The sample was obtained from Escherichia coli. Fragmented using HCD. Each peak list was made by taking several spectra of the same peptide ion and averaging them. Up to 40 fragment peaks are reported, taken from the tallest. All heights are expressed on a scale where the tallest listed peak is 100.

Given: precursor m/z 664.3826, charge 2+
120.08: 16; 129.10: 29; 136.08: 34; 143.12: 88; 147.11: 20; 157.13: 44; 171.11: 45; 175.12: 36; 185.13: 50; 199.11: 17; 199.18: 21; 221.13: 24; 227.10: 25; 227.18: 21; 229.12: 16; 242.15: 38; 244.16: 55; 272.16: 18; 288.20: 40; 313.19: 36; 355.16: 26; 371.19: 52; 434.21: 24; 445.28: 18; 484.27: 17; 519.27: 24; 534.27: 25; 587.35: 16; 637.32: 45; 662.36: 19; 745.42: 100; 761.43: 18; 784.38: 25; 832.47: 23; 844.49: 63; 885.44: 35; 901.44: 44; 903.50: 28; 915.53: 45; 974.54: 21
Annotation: 129.10 [y1-H2O] | 147.11 [y1] | 157.13 [a2] | 185.13 [b2] | 272.16 [a3] | 371.19 [ADLA internal] | 445.28 [y4] | 484.27 [b5] | 587.35 [y6] | 745.42 [y8] | 844.49 [y9] | 915.53 [y10]
Proposed sequence: IADLAVGTAAGQIK (confident, 99%)
Formula: C58H102N16O19
Matched intensity: 35%
Bond coverage: 7 of 13
Taxon: Escherichia coli
Residues whose order the peaks leave open: I1-A2, D3-L4, G7-T8, G11-I13